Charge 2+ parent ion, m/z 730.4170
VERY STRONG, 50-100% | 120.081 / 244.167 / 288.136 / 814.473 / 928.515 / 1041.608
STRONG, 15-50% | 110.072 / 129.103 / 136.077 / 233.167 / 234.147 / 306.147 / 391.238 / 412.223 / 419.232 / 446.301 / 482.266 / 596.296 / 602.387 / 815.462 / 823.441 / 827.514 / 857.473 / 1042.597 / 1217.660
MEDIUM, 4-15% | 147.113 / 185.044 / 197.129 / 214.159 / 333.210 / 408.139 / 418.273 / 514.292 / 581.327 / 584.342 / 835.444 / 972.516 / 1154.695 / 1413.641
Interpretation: GTFIINPDGVLVSK 0.99
Modifications: none
Chemical formula: C67H110N16O20
Theoretical neutral mass: 1458.8082 Da
Precursor error: +7.7 ppm
Explained intensity: 59%
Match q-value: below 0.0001
Protein: Alkyl hydroperoxide reductase C (C3Y92_16600, A0A4P6HPY9)
Protein positions: 142-155
Ion assignments: 814.473 is y8; 288.136 is b3-H2O; 120.081 is immonium F; 928.515 is y9; 1041.608 is y10; 129.103 is y1-H2O; 419.232 is b4; 306.147 is b3; 391.238 is a4; 234.147 is y2; 446.301 is y4; 482.266 is int PDGVL; 602.387 is y6; 1154.695 is y11; 147.113 is y1; 333.210 is y3

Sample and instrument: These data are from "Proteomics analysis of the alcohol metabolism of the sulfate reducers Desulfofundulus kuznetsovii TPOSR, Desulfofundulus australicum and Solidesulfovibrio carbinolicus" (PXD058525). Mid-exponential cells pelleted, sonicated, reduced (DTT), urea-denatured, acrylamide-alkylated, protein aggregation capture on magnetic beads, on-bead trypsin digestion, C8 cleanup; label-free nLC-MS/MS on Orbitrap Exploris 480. The sample: material: cells; genotype: wild type; treatment: electron donor: ethanol; dose: 20 mM; medium: sulfate basal medium with cobalt and vitamin B12; time: mid-exponential phase. Proteolytic enzyme: trypsin. MS2 spectra: HCD, acquired on Orbitrap Exploris 480.